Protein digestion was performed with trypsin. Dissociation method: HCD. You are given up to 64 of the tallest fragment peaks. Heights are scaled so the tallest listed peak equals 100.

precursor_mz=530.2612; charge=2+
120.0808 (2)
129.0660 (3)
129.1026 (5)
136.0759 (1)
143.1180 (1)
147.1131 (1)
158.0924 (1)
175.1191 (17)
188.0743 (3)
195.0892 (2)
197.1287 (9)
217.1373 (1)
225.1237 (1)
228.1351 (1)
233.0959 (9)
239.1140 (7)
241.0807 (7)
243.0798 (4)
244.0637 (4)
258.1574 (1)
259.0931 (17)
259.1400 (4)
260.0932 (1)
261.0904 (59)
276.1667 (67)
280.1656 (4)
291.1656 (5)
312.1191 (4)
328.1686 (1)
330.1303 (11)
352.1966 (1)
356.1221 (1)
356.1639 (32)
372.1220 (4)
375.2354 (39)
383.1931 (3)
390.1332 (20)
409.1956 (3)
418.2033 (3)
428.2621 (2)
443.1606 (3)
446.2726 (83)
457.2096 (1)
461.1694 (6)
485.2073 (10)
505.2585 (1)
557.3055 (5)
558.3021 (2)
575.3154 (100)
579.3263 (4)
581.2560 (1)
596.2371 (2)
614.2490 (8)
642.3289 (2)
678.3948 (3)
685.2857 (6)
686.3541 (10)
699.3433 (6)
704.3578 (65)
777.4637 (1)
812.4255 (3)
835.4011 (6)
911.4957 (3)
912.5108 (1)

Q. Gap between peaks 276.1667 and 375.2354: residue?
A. Observed 99.0687, residue mass 99.0684, matched to valine (V).

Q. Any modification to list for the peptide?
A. Affirmative: cyclisation to pyroglutamate on the N-terminus.

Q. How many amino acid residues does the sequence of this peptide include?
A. It contains 9 residues.

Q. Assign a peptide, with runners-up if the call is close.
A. (-17.03)-QIMEEAVTR
Match probability: 0.99

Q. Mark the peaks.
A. {"y1": 175.1191, "y2": 276.1667, "y3": 375.2354, "y4": 446.2726, "y5": 575.3154, "y6": 704.3578, "y7": 835.4011, "y7^2+": 418.2033, "b2": 225.1237, "b3": 356.1639, "b4": 485.2073, "b5": 614.2490, "b6": 685.2857, "y1-NH3": 158.0924, "y2-H2O": 258.1574, "y2-NH3": 259.1400, "y4-H2O": 428.2621, "y5-H2O": 557.3055, "y6-H2O": 686.3541, "y7-H2O^2+": 409.1956, "b5-H2O": 596.2371, "a2": 197.1287, "a3": 328.1686, "a4": 457.2096, "int(ME-CO)": 233.0959, "int(EE-H2O)": 241.0807, "int(ME-H2O)": 243.0798, "int(EE)": 259.0931, "int(ME)": 261.0904, "int(EEA-H2O)": 312.1191, "int(EEA)": 330.1303, "int(MEE-H2O)": 372.1220, "int(MEE)": 390.1332, "int(MEEA)": 461.1694}

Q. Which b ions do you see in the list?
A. b2, b3, b4, b5 and b6.

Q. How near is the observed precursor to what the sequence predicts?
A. The deviation from the calculated m/z of 530.2606 is +1.1 ppm.

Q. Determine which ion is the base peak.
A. m/z 575.3154 corresponds to y5, i.e. the last 5 residues (EAVTR), charge 1+.

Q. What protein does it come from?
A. Small G protein signaling modulator 1 (SGSM1, Q2NKQ1), residues 24 to 32 (not unique: other genes encoding it, 1).